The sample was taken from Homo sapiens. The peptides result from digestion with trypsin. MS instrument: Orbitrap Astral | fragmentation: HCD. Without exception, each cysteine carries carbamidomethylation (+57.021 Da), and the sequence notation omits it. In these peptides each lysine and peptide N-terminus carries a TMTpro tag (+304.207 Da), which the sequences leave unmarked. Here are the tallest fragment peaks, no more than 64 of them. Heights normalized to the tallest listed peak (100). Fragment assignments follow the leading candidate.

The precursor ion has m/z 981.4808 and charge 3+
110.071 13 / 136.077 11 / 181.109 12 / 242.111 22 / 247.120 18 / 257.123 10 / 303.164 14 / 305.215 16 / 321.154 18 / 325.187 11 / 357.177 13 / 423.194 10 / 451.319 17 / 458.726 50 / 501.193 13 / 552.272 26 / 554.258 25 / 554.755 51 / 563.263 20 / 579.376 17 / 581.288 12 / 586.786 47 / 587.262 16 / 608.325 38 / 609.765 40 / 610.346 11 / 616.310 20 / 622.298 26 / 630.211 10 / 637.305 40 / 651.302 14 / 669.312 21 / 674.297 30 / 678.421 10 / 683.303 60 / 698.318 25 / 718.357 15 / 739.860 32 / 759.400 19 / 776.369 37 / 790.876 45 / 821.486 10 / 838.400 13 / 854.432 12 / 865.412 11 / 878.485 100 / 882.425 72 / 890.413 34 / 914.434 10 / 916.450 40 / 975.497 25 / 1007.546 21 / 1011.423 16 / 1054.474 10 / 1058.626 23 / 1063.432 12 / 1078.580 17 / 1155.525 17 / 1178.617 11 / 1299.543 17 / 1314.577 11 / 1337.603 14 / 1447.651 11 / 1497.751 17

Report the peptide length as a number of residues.
Residue count: 20.

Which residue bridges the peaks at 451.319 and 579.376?
A difference of 128.057 is observed; it matches glutamine (Q), residue mass 128.059.

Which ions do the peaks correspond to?
451.319 -> y(1) +K | 579.376 -> y(2) +Q | 878.485 -> y(5) +PSD | 1007.546 -> y(6) +E | 1078.580 -> y(7) +A | 581.288 -> b(2) +M(+15.99)E | 865.412 -> b(4) +FH | 554.755 -> b(6)^2 +DQ | 683.303 -> b(8)^2 +QE | 739.860 -> b(9)^2 +L | 882.425 -> b(12)^2 +TPS | 916.450 -> b(5)-64 | 674.297 -> b(8)-18^2 | 975.497 -> precursor-18^3 | 357.177 -> int(PSTA) | 501.193 -> int(DQQE) | 110.071 -> H immonium | 305.215 -> cleaved tag

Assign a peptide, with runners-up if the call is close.
M(+15.99)EFHDQQELTPSTAEPSDQK
How sure: 0.98

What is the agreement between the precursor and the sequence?
Theory gives m/z 981.4826; the error is then -1.9 ppm.

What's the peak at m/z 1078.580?
m/z 1078.580 is identified as y(7), representing the last 7 residues (AEPSDQK), charge 1+.